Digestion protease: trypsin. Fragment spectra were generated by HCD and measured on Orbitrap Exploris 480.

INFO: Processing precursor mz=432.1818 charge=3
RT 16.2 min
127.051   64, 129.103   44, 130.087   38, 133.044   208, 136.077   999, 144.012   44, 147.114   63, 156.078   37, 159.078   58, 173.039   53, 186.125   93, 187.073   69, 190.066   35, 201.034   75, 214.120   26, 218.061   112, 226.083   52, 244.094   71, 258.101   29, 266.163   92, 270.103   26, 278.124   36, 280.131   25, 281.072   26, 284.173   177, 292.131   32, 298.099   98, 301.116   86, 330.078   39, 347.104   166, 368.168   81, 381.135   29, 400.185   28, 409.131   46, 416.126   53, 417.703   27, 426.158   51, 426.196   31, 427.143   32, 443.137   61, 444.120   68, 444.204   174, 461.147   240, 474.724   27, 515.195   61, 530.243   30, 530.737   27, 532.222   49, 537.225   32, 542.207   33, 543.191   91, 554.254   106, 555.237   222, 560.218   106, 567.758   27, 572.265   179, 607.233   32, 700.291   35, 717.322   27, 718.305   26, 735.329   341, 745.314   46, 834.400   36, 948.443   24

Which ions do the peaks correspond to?
y1-H2O 129.10
y1-NH3 130.09
a1 133.04
imm Y 136.08
y1 147.11
internal-GE-CO 159.08
internal-NV-CO 186.13
internal-GE 187.07
a2 190.07
internal-NV 214.12
b2 218.06
internal-EN-H2O 226.08
internal-EN 244.09
y2-H2O 266.16
internal-C[Carbamidomethyl]H-CO 270.10
y4-NH3 2+ 278.12
y2 284.17
internal-YQ 292.13
internal-C[Carbamidomethyl]H 298.10
internal-GEN 301.12
b3 347.10
y5 2+ 368.17
internal-GENV 400.19
y6 2+ 417.70
internal-QC[Carbamidomethyl]H 426.16
y3-H2O 426.20
b4-H2O 443.14
b4-NH3 444.12
y3 444.20
b4 461.15
y7 2+ 474.72
y8-H2O 2+ 530.24
y8-NH3 2+ 530.74
a5 532.22
b5-H2O 542.21
b5-NH3 543.19
y4-H2O 554.25
y4-NH3 555.24
b5 560.22
y9 2+ 567.76
y4 572.27
y5-NH3 718.31
y5 735.33
y6 834.40
y7 948.44

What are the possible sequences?
C[Carbamidomethyl]GENVYQC[Carbamidomethyl]HK
Estimated confidence: 99%

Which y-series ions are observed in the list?
y1, y2, y3, y4, y5, y6, y7 and y9.

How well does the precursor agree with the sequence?
Referenced to the computed m/z of 432.1816, the error is +0.4 ppm.